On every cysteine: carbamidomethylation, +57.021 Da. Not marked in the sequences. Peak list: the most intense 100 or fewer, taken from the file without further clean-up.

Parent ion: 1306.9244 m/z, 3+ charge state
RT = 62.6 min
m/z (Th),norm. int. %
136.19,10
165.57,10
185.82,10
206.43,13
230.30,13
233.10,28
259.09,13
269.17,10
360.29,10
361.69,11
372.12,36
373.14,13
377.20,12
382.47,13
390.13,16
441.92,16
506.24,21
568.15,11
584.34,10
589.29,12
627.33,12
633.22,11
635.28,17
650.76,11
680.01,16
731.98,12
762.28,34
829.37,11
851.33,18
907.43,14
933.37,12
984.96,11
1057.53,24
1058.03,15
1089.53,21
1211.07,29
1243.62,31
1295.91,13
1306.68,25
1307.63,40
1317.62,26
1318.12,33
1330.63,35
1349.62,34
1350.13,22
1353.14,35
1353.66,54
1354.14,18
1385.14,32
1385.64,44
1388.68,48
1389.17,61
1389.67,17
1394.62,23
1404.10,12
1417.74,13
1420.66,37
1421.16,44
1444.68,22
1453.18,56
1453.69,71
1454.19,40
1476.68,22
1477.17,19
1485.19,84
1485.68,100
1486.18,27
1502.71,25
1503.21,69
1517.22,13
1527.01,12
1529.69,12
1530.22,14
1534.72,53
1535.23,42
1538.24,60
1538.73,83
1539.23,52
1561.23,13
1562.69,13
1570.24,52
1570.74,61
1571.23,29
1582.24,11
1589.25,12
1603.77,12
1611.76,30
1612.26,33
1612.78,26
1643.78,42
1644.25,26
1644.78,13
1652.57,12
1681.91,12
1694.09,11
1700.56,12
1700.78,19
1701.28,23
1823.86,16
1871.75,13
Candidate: EMEENFAVEAANYQDTIGRLQDEIQNM[Oxidation]KEEMAR - 0.90
Theoretical neutral mass: 3917.7506 Da
Explained intensity: 68%
Cleavages seen: 15 of 32
Protein match: Vimentin (VIM, P08670)
Protein positions: 346-378
Residues whose order the peaks leave open: E1-E3, N12-Y13, Q14-D15, T16-D22, E23-K28, M31-R33
Interpreted peaks: {"233.10": "a2", "372.12": "b3-18", "373.14": "int EEN", "377.20": "y3", "390.13": "b3", "506.24": "y4", "633.22": "b5", "635.28": "y5", "762.28": "b6-18", "851.33": "b7", "933.37": "b8-17", "1057.53": "y18-64(2+)", "1058.03": "y18-64(2+) M+1", "1089.53": "y18(2+)", "1211.07": "y20(2+)", "1317.62": "y22-64(2+)", "1318.12": "y22-64(2+) M+1", "1330.63": "y11-64", "1349.62": "y22(2+)", "1353.14": "y23-64(2+)", "1385.14": "y23(2+)", "1385.64": "y23(2+) M+1", "1394.62": "y11", "1420.66": "y24(2+)", "1421.16": "y24(2+) M+1", "1453.18": "y25-64(2+)", "1453.69": "y25-64(2+) M+1", "1454.19": "y25-64(2+) M+2", "1476.68": "y25-17(2+)", "1477.17": "y25-17(2+) M+1", "1485.19": "y25(2+)", "1485.68": "y25(2+) M+1", "1486.18": "y25(2+) M+2", "1502.71": "y26-64(2+)", "1503.21": "y26-64(2+) M+1", "1534.72": "y26(2+)", "1535.23": "y26(2+) M+1", "1538.24": "y27-64(2+)", "1538.73": "y27-64(2+) M+1", "1539.23": "y27-64(2+) M+2", "1561.23": "y27-18(2+)", "1570.24": "y27(2+)", "1570.74": "y27(2+) M+1", "1571.23": "y27(2+) M+2", "1611.76": "y28-64(2+)", "1612.26": "y28-64(2+) M+1", "1612.78": "y28-64(2+) M+2", "1643.78": "y28(2+)", "1700.78": "y29(2+)", "1701.28": "y29(2+) M+1"}

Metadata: The sample originates from Homo sapiens. Experimental condition: clinical group: histologically normal; time: fetal; material: testis; extract: basic reversed-phase peptide fractionation; method: basic reversed-phase fractionation, LTQ Orbitrap Elite; fraction: 09. Enzyme used for proteolysis: trypsin. Fragmentation mode: HCD.